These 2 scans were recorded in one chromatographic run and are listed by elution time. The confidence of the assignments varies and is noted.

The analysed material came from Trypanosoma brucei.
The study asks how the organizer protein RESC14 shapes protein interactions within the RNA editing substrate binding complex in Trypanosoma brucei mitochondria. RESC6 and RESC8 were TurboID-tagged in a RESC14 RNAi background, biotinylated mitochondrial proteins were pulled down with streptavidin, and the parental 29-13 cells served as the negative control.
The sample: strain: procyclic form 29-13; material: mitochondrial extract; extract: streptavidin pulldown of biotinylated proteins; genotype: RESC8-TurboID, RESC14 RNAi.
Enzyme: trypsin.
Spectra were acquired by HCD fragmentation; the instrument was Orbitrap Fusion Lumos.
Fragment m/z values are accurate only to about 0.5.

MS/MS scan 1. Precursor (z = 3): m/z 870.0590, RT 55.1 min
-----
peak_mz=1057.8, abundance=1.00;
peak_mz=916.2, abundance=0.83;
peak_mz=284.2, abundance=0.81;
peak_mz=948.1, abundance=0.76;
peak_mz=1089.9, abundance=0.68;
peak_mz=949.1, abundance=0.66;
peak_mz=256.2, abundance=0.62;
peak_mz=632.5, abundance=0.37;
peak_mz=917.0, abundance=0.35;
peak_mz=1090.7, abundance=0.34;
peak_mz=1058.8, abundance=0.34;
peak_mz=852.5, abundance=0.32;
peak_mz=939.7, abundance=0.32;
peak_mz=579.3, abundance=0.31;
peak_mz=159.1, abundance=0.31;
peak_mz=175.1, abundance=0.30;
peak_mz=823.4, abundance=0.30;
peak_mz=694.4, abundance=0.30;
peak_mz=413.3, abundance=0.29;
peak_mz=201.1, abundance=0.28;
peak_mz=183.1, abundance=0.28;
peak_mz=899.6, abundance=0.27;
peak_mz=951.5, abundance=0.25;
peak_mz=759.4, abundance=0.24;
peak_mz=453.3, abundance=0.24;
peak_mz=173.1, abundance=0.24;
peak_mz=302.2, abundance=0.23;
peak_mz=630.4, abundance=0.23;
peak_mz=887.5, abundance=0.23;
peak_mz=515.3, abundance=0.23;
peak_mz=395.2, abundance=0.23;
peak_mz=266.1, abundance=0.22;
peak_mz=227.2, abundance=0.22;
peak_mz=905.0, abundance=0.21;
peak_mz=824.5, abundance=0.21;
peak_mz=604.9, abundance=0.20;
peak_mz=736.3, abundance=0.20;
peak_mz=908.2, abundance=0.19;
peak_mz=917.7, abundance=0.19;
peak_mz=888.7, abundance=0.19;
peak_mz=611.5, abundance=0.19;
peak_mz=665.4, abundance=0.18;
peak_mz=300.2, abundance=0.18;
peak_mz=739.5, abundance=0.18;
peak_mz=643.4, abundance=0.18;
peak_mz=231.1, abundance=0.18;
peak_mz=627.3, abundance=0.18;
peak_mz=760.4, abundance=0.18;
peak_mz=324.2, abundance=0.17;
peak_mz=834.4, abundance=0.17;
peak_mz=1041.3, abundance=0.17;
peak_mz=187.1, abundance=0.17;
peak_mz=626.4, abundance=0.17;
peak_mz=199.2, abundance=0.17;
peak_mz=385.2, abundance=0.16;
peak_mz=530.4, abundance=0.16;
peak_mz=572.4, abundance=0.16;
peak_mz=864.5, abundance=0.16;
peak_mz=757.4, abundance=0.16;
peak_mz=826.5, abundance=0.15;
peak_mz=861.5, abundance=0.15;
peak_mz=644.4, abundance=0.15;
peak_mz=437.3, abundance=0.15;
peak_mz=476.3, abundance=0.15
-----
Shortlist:
1. EATEPWPPELLDAADKEDQM[+15.9949]ER with a sodium ion in place of a proton (+21.982 Da); the site is not settled - probable
Peak annotations:
-----
peak_mz=1057.8, abundance=1.00, ann=n/a;
peak_mz=916.2, abundance=0.83, ann=n/a;
peak_mz=284.2, abundance=0.81, ann=b3-H2O;
peak_mz=948.1, abundance=0.76, ann=y16++;
peak_mz=1089.9, abundance=0.68, ann=y18++;
peak_mz=949.1, abundance=0.66, ann=n/a;
peak_mz=256.2, abundance=0.62, ann=n/a;
peak_mz=632.5, abundance=0.37, ann=y16+++;
peak_mz=917.0, abundance=0.35, ann=n/a;
peak_mz=1090.7, abundance=0.34, ann=n/a;
peak_mz=1058.8, abundance=0.34, ann=n/a;
peak_mz=852.5, abundance=0.32, ann=n/a;
peak_mz=939.7, abundance=0.32, ann=n/a;
peak_mz=579.3, abundance=0.31, ann=y4;
peak_mz=159.1, abundance=0.31, ann=Imm-W;
peak_mz=175.1, abundance=0.30, ann=y1;
peak_mz=823.4, abundance=0.30, ann=y6;
peak_mz=694.4, abundance=0.30, ann=y5;
peak_mz=413.3, abundance=0.29, ann=b4-H2O;
peak_mz=201.1, abundance=0.28, ann=b2;
peak_mz=183.1, abundance=0.28, ann=b2-H2O;
peak_mz=899.6, abundance=0.27, ann=y15++;
peak_mz=951.5, abundance=0.25, ann=y7;
peak_mz=759.4, abundance=0.24, ann=n/a;
peak_mz=453.3, abundance=0.24, ann=n/a;
peak_mz=173.1, abundance=0.24, ann=a2;
peak_mz=302.2, abundance=0.23, ann=b3;
peak_mz=630.4, abundance=0.23, ann=n/a;
peak_mz=887.5, abundance=0.23, ann=n/a;
peak_mz=515.3, abundance=0.23, ann=n/a;
peak_mz=395.2, abundance=0.23, ann=n/a;
peak_mz=266.1, abundance=0.22, ann=n/a;
peak_mz=227.2, abundance=0.22, ann=n/a;
peak_mz=905.0, abundance=0.21, ann=n/a;
peak_mz=824.5, abundance=0.21, ann=n/a;
peak_mz=604.9, abundance=0.20, ann=y10++;
peak_mz=736.3, abundance=0.20, ann=b13++;
peak_mz=908.2, abundance=0.19, ann=n/a;
peak_mz=917.7, abundance=0.19, ann=n/a;
peak_mz=888.7, abundance=0.19, ann=n/a;
peak_mz=611.5, abundance=0.19, ann=n/a;
peak_mz=665.4, abundance=0.18, ann=n/a;
peak_mz=300.2, abundance=0.18, ann=n/a;
peak_mz=739.5, abundance=0.18, ann=n/a;
peak_mz=643.4, abundance=0.18, ann=b11++;
peak_mz=231.1, abundance=0.18, ann=n/a;
peak_mz=627.3, abundance=0.18, ann=n/a;
peak_mz=760.4, abundance=0.18, ann=n/a;
peak_mz=324.2, abundance=0.17, ann=n/a;
peak_mz=834.4, abundance=0.17, ann=n/a;
peak_mz=1041.3, abundance=0.17, ann=y17++;
peak_mz=187.1, abundance=0.17, ann=n/a;
peak_mz=626.4, abundance=0.17, ann=n/a;
peak_mz=199.2, abundance=0.17, ann=n/a;
peak_mz=385.2, abundance=0.16, ann=n/a;
peak_mz=530.4, abundance=0.16, ann=n/a;
peak_mz=572.4, abundance=0.16, ann=n/a;
peak_mz=864.5, abundance=0.16, ann=n/a;
peak_mz=757.4, abundance=0.16, ann=n/a;
peak_mz=826.5, abundance=0.15, ann=n/a;
peak_mz=861.5, abundance=0.15, ann=n/a;
peak_mz=644.4, abundance=0.15, ann=n/a;
peak_mz=437.3, abundance=0.15, ann=n/a;
peak_mz=476.3, abundance=0.15, ann=y7++
-----

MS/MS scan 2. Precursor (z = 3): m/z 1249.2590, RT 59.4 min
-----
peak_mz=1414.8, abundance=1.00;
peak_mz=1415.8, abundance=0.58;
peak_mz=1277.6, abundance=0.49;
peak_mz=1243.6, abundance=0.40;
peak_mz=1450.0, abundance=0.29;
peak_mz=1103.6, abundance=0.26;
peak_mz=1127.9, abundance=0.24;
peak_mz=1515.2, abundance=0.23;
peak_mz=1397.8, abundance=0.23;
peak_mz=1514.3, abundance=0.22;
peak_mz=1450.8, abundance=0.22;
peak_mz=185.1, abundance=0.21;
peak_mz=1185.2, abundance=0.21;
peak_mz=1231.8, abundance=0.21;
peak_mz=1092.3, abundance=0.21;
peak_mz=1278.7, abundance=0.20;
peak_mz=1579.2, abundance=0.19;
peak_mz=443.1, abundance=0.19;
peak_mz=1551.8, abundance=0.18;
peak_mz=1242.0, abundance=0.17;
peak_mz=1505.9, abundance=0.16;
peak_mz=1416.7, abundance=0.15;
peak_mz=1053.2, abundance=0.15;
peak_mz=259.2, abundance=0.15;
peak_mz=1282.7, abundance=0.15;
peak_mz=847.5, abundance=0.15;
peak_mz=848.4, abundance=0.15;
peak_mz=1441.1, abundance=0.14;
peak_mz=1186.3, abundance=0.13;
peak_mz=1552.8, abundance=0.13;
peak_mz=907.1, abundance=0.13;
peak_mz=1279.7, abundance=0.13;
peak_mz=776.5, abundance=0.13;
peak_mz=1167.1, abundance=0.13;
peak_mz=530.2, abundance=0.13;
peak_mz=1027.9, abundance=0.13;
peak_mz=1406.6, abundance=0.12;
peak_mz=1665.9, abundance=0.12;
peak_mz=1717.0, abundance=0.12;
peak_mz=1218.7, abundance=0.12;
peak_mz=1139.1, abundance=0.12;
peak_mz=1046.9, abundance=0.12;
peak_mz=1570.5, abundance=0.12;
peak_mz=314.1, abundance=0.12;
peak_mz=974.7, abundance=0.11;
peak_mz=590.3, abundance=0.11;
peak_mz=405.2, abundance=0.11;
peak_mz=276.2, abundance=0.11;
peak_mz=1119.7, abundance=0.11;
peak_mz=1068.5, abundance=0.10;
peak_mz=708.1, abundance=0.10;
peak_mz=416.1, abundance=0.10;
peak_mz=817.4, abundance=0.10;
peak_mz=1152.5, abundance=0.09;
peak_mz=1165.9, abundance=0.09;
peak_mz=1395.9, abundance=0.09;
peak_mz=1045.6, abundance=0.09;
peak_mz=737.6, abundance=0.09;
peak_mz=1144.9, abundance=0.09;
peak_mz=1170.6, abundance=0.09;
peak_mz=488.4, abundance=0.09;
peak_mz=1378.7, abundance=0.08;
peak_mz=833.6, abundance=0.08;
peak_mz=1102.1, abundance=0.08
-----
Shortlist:
1. ALEEFKESEEALDAAGIEFNHPVDENNEEVLTR at M+1 - likely
2. ALEEFKESEEALDAAGIEFN[+0.9840]HPVDENNEEVLTR - unlikely
The extra dalton could be deamidation or an isotope peak.
Peak annotations for the leading candidate:
-----
peak_mz=1414.8, abundance=1.00, ann=y12;
peak_mz=1415.8, abundance=0.58, ann=y12 isotope;
peak_mz=1277.6, abundance=0.49, ann=n/a;
peak_mz=1243.6, abundance=0.40, ann=n/a;
peak_mz=1450.0, abundance=0.29, ann=y26++;
peak_mz=1103.6, abundance=0.26, ann=y9;
peak_mz=1127.9, abundance=0.24, ann=y20++;
peak_mz=1515.2, abundance=0.23, ann=n/a;
peak_mz=1397.8, abundance=0.23, ann=n/a;
peak_mz=1514.3, abundance=0.22, ann=y27++;
peak_mz=1450.8, abundance=0.22, ann=n/a;
peak_mz=185.1, abundance=0.21, ann=b2;
peak_mz=1185.2, abundance=0.21, ann=y21++;
peak_mz=1231.8, abundance=0.21, ann=n/a;
peak_mz=1092.3, abundance=0.21, ann=y19++;
peak_mz=1278.7, abundance=0.20, ann=n/a;
peak_mz=1579.2, abundance=0.19, ann=n/a;
peak_mz=443.1, abundance=0.19, ann=b4;
peak_mz=1551.8, abundance=0.18, ann=y13;
peak_mz=1242.0, abundance=0.17, ann=y22++;
peak_mz=1505.9, abundance=0.16, ann=n/a;
peak_mz=1416.7, abundance=0.15, ann=n/a;
peak_mz=1053.2, abundance=0.15, ann=n/a;
peak_mz=259.2, abundance=0.15, ann=y2-NH3;
peak_mz=1282.7, abundance=0.15, ann=n/a;
peak_mz=847.5, abundance=0.15, ann=b7;
peak_mz=848.4, abundance=0.15, ann=n/a;
peak_mz=1441.1, abundance=0.14, ann=n/a;
peak_mz=1186.3, abundance=0.13, ann=n/a;
peak_mz=1552.8, abundance=0.13, ann=y13 isotope;
peak_mz=907.1, abundance=0.13, ann=y15++;
peak_mz=1279.7, abundance=0.13, ann=n/a;
peak_mz=776.5, abundance=0.13, ann=y13++;
peak_mz=1167.1, abundance=0.13, ann=n/a;
peak_mz=530.2, abundance=0.13, ann=n/a;
peak_mz=1027.9, abundance=0.13, ann=y17++;
peak_mz=1406.6, abundance=0.12, ann=y25++;
peak_mz=1665.9, abundance=0.12, ann=y14;
peak_mz=1717.0, abundance=0.12, ann=n/a;
peak_mz=1218.7, abundance=0.12, ann=y10;
peak_mz=1139.1, abundance=0.12, ann=n/a;
peak_mz=1046.9, abundance=0.12, ann=n/a;
peak_mz=1570.5, abundance=0.12, ann=n/a;
peak_mz=314.1, abundance=0.12, ann=b3;
peak_mz=974.7, abundance=0.11, ann=y8;
peak_mz=590.3, abundance=0.11, ann=b5;
peak_mz=405.2, abundance=0.11, ann=n/a;
peak_mz=276.2, abundance=0.11, ann=y2;
peak_mz=1119.7, abundance=0.11, ann=n/a;
peak_mz=1068.5, abundance=0.10, ann=n/a;
peak_mz=708.1, abundance=0.10, ann=y12++;
peak_mz=416.1, abundance=0.10, ann=n/a;
peak_mz=817.4, abundance=0.10, ann=b15++;
peak_mz=1152.5, abundance=0.09, ann=n/a;
peak_mz=1165.9, abundance=0.09, ann=b21++;
peak_mz=1395.9, abundance=0.09, ann=n/a;
peak_mz=1045.6, abundance=0.09, ann=b9-H2O;
peak_mz=737.6, abundance=0.09, ann=n/a;
peak_mz=1144.9, abundance=0.09, ann=y30+++;
peak_mz=1170.6, abundance=0.09, ann=n/a;
peak_mz=488.4, abundance=0.09, ann=y4;
peak_mz=1378.7, abundance=0.08, ann=n/a;
peak_mz=833.6, abundance=0.08, ann=y14++;
peak_mz=1102.1, abundance=0.08, ann=n/a
-----